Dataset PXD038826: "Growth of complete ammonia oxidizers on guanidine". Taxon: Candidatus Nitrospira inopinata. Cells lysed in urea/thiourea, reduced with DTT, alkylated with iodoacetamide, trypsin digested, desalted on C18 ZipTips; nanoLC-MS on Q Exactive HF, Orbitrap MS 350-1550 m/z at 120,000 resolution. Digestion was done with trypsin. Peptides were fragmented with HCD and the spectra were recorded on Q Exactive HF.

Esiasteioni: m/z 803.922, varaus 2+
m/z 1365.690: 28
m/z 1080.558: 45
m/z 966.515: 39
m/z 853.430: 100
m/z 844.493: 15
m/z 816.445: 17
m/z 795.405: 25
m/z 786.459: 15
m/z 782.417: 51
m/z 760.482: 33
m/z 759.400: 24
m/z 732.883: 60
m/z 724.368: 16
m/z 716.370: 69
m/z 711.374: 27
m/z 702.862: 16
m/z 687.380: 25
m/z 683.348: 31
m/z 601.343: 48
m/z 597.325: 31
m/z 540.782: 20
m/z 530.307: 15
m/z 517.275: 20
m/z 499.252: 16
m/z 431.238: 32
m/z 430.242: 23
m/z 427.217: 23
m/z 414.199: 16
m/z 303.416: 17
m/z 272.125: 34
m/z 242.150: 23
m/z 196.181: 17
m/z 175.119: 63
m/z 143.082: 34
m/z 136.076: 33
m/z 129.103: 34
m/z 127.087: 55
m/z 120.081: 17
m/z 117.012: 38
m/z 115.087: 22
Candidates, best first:
1. [+43.0058]-VVGDLNLHDAVAGGAR (85%)
Chemical formula: C67H111N23O23
Observed mass: 1605.829 Da
Residues whose order the peaks leave open: G3-D4, A12-A15
Labelled peaks:
ion	m/z
a1	115.087
b1	143.082
y1	175.119
b2	242.150
int(VGD)	272.125
b4	414.199
y9^2+	427.217
y5	431.238
y6	530.307
y11^2+	540.782
y12^2+	597.325
y7	601.343
y14^2+	683.348
y8	716.370
y15-NH3^2+	724.368
y15^2+	732.883
prec-NH3^2+	795.405
y9	853.430
y10	966.515
y11	1080.558
y14	1365.690